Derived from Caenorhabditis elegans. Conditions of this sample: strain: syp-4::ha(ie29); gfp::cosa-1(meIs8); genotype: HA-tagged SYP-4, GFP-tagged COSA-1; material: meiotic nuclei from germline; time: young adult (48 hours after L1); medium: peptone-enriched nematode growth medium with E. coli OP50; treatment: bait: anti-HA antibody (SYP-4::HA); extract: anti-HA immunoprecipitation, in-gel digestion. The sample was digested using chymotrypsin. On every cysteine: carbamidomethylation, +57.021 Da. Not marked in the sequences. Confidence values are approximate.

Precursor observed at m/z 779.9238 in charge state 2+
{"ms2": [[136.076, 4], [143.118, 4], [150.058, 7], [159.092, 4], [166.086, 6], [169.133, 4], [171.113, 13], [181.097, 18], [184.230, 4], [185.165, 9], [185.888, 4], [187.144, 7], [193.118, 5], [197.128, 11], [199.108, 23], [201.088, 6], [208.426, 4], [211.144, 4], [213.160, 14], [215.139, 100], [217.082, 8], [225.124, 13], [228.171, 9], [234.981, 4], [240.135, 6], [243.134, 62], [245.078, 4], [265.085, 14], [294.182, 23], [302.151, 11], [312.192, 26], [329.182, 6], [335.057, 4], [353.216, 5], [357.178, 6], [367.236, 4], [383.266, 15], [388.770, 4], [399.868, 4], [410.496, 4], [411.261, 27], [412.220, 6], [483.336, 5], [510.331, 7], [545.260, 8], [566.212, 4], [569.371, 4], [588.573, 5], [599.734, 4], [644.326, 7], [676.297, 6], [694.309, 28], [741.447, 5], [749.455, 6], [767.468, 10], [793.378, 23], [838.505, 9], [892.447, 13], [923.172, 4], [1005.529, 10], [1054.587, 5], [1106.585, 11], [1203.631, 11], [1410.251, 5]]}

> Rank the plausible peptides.
EILPTLVVKEATDM [0.99]

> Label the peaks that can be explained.
215.139	a2
243.134	b2
694.309	y6
411.261	internal-PTLV
312.192	internal-LPT
199.108	internal-PT
294.182	internal-LPT-H2O
793.378	y7
181.097	internal-PT-H2O
265.085	y2
213.160	internal-LV
171.113	internal-PT-CO
225.124	b2-H2O
892.447	y8
1106.585	y10
1203.631	y11
1005.529	y9
228.171	internal-VK
185.165	internal-LV-CO
217.082	internal-TD
510.331	internal-PTLVV
150.058	y1
201.088	internal-EA
329.182	internal-KEA
676.297	y6-H2O
566.212	y5
211.144	internal-LP